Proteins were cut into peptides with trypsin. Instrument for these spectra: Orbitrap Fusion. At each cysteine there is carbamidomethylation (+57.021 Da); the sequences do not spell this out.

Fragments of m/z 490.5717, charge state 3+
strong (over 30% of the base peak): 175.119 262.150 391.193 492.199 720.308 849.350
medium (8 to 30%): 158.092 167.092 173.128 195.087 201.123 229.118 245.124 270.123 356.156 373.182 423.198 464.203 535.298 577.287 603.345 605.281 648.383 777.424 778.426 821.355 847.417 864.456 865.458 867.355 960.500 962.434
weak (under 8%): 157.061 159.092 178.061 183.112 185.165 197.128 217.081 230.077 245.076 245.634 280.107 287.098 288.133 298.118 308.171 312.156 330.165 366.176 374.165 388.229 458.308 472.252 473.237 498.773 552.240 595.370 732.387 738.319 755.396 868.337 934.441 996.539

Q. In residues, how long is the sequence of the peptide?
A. 12 residues.

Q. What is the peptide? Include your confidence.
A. EWGHIDEIVESR (firm)

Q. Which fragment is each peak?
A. 158.092 is y1-NH3, 159.092 is immonium W, 167.092 is internal GH-CO, 175.119 is y1, 195.087 is internal GH, 217.081 is internal ES, 229.118 is internal ID, 245.076 is internal DE, 245.124 is y2-NH3, 245.634 is y4 2+, 262.150 is y2, 288.133 is a2, 298.118 is b2-H2O, 308.171 is internal GHI, 366.176 is internal HID, 373.182 is y3-H2O, 374.165 is y3-NH3, 391.193 is y3, 423.198 is internal GHID, 472.252 is y4-H2O, 473.237 is y4-NH3, 492.199 is b4-H2O, 603.345 is y5, 605.281 is b5-H2O, 720.308 is b6-H2O, 732.387 is y6, 738.319 is b6, 847.417 is y7, 849.350 is b7-H2O, 867.355 is b7, 960.500 is y8, 962.434 is b8-H2O
Likely also present: LSELFNVR (2+, m/z 489.27): 201.123 is b2, 330.165 is b3, 388.229 is y3, 535.298 is y4, 648.383 is y5, 777.424 is y6, 864.456 is y7